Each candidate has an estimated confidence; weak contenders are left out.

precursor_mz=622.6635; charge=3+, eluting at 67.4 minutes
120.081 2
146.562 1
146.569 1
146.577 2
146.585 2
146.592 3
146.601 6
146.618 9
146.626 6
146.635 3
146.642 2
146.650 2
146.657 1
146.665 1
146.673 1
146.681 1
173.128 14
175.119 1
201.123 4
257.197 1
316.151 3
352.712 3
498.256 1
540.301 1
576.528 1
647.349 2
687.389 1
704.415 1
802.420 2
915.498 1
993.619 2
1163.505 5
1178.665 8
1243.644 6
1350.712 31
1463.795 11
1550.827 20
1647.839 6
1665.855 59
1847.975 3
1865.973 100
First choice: SLDSLGDVFLDSGRKTR
Posterior probability: 0.99
Molecular formula: C79H132N24O28 | Monoisotopic mass: 1864.9643 Da | Backbone bonds with an ion: 9 of 16 | Source protein: Nuclear mitotic apparatus protein 1 (NUMA1, Q14980) | Species: Homo sapiens
Peak assignments: 175.119 is y1+, 704.415 is y6+, 352.712 is y6++, 540.301 is y9++, 1178.665 is y10+, 647.349 is y11++, 1350.712 is y12+, 1463.795 is y13+, 1550.827 is y14+, 1665.855 is y15+, 201.123 is b2+, 316.151 is b3+, 687.389 is y6-NH3+, 802.420 is y7-NH3+, 915.498 is y8-NH3+, 1647.839 is y15-H2O+, 498.256 is b5-H2O+, 173.128 is a2+, 1865.973 is prec+, 120.081 is F immonium

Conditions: The sample was obtained from Homo sapiens. Conditions of this sample: run type: fraction series; strain: SK-N-MC expressing HLA-A*02:01; material: cells; health: Ewing sarcoma; treatment: untreated; extract: HLA class I peptides (bb7.2 immunoprecipitation); fraction: 9. There was no protease digestion in this experiment. Mass spectrometer: Orbitrap Fusion.